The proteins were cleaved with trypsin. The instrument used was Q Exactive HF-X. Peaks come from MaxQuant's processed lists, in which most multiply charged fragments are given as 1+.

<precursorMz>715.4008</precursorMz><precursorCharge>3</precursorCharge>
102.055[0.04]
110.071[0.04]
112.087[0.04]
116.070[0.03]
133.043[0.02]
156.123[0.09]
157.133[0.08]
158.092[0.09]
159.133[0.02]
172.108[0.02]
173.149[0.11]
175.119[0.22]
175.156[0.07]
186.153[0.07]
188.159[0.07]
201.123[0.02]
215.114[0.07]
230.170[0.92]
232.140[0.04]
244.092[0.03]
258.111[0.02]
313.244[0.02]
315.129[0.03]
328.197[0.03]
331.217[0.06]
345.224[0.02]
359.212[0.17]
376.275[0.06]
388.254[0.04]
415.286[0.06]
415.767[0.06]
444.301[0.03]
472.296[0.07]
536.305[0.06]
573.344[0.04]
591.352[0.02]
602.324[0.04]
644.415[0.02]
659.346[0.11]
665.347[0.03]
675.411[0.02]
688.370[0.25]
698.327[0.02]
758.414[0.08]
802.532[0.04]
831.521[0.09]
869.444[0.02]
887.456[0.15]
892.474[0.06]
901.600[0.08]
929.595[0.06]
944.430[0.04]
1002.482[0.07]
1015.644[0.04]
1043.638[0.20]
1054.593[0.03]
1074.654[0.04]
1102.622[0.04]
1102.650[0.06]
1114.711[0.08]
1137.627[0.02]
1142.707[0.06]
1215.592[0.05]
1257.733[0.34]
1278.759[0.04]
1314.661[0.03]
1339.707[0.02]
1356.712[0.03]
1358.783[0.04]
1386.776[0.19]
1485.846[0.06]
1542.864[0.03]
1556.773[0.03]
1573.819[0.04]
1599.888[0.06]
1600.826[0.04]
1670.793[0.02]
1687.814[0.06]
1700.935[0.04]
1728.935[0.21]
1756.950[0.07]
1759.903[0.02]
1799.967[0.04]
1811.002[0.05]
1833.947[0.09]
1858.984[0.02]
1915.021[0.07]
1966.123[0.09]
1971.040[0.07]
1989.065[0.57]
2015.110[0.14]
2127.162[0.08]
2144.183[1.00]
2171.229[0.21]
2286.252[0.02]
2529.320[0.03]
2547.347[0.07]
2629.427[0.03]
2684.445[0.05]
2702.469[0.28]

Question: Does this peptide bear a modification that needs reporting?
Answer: Yes, namely a TMT 6/10/11-plex tag on the N-terminus and a TMT 6/10/11-plex tag on K3.

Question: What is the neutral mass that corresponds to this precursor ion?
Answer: Computed: 2143.181 Da. Method: (m/z − 1.00728) × 3.

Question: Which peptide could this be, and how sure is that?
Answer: (+229.16)-WGK(+229.16)VNVDEVGGEALGR 99%

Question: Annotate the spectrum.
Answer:
imm(E): 102.055
imm(R-NH3): 112.087
y1-NH3: 158.092
y1: 175.119
y2-NH3: 215.114
whole tag: 230.170
y2: 232.140
internal-GGE: 244.092
internal-GGEA: 315.129
y3-NH3: 328.197
y3: 345.224
a1: 388.254
b3(2+): 415.767
y6: 602.324
y7: 659.346
y8: 758.414
a3: 802.532
y9-H2O: 869.444
y9: 887.456
a4: 901.600
b4: 929.595
y10: 1002.482
a5: 1015.644
b5: 1043.638
a6: 1114.711
b6: 1142.707
y12: 1215.592
b7: 1257.733
y13: 1314.661
a8: 1358.783
b8: 1386.776
b9: 1485.846
b10: 1542.864
b11: 1599.888
a12: 1700.935
b12: 1728.935
b13: 1799.967
parent: 2144.183